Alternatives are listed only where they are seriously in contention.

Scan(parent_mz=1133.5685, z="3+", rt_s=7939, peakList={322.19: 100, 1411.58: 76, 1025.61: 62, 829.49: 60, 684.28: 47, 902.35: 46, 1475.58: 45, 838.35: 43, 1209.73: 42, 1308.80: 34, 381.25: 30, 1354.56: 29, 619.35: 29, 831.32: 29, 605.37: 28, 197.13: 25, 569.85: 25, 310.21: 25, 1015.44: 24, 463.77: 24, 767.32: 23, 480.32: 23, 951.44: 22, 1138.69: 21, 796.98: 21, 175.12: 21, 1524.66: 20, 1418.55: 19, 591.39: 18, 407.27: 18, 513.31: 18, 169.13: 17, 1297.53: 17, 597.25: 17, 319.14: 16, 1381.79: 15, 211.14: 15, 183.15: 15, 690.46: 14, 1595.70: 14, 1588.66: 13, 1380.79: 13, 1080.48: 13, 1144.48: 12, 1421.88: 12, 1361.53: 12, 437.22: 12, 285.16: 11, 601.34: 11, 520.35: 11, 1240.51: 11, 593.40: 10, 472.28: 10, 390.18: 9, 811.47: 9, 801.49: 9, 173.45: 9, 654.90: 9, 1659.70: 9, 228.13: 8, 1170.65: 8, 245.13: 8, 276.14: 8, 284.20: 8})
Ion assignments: 175.12 y1 +R, 322.19 y2 +F, 437.22 y3 +D, 597.25 y4 +C[Carbamidomethyl], 684.28 y5 +S, 831.32 y6 +M[Oxidation], 902.35 y7 +A, 1015.44 y8 +L, 1144.48 y9 +E, 1361.53 y11 +GC[Carbamidomethyl], 1418.55 y12 +G, 1475.58 y13 +G, 1588.66 y14 +L, 1659.70 y15 +A, 472.28 b4, 619.35 b5 +F, 829.49 b7 +PL, 463.77 b8++ +P, 1025.61 b9 +V, 513.31 b9++, 1138.69 b10 +I, 569.85 b10++, 1209.73 b11 +A, 605.37 b11++, 1308.80 b12 +V, 654.90 b12++, 1421.88 b13 +I, 796.98 b15++ +NG, 767.32 y6-CH4SO, 838.35 y7-CH4SO, 951.44 y8-CH4SO, 1080.48 y9-CH4SO, 1240.51 y10-CH4SO, 1297.53 y11-CH4SO, 1354.56 y12-CH4SO, 1411.58 y13-CH4SO, 1524.66 y14-CH4SO, 1595.70 y15-CH4SO, 601.34 b5-H2O, 811.47 b7-H2O, 801.49 a7, 169.13 int. PV-CO, 183.15 int. PL-CO, 197.13 int. PV, 211.14 int. PL, 228.13 int. IN, 245.13 int. FP, 276.14 int. GFA, 284.20 int. VIA, 285.16 int. ING, 310.21 int. LPV, 319.14 int. NGF, 381.25 int. PVIA, 390.18 int. NGFA, 407.27 int. PLPV, 480.32 int. PVIAV, 520.35 int. PLPVI, 591.39 int. PLPVIA, 593.40 int. PVIAVI
First choice: KIETFPLPVIAVINGFALGGGC[Carbamidomethyl]ELAM[Oxidation]SC[Carbamidomethyl]DFR
Match confidence: 0.99
Elemental formula: C152H240N38O44S3
Matched intensity: 96%
Bonds covered: 24 of 30
From protein: Enoyl-CoA hydratase/isomerase family protein (crt, D5RAC1)
Species: Fusobacterium nucleatum

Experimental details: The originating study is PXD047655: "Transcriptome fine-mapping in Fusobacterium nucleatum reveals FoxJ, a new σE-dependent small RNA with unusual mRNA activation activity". The sample derives from Fusobacterium nucleatum subsp. nucleatum ATCC 23726. Conditions of this sample: strain: ATCC 23726; material: cells; genome: NZ_CP028109.1. Proteolytic enzyme: trypsin. The measurements used Orbitrap Fusion as the mass spectrometer and HCD for fragmentation.